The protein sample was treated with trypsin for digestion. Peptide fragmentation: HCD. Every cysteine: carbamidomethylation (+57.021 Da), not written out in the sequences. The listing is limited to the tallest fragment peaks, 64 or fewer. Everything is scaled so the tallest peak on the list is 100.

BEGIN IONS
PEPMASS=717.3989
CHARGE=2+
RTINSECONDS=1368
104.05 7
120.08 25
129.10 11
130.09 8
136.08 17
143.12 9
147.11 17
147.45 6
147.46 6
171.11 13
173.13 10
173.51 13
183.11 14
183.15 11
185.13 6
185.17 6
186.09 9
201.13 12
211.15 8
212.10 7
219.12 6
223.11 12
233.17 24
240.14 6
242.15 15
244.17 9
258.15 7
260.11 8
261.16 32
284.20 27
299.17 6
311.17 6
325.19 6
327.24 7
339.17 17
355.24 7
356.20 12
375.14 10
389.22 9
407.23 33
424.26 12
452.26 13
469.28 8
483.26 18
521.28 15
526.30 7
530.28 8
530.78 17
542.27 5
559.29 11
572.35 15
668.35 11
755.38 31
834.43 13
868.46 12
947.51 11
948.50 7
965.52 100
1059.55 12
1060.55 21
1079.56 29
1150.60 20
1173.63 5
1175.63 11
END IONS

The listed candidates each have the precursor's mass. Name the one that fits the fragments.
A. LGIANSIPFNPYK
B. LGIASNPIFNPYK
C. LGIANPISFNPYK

The answer is LGIANPISFNPYK, option C. Per candidate, the matched b and y ions number 12 for A, 9 for B and 14 for C.

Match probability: 0.99
Fragment matches:
147.11 y1
407.23 y3
521.28 y4
668.35 y5
755.38 y6
868.46 y7
965.52 y8
483.26 y8++
1079.56 y9
1150.60 y10
171.11 b2
284.20 b3
355.24 b4
469.28 b5
129.10 y1-H2O
130.09 y1-NH3
389.22 y3-H2O
947.51 y8-H2O
452.26 b5-NH3
143.12 a2
327.24 a4
173.13 internal IS-CO
183.11 internal IS-H2O
183.15 internal PI-CO
185.13 internal IA
186.09 internal AN
201.13 internal IS
211.15 internal PI
212.10 internal NP
242.15 internal GIA
299.17 internal IAN
325.19 internal NPI
356.20 internal GIAN
559.29 internal PISFN
120.08 immonium F
136.08 immonium Y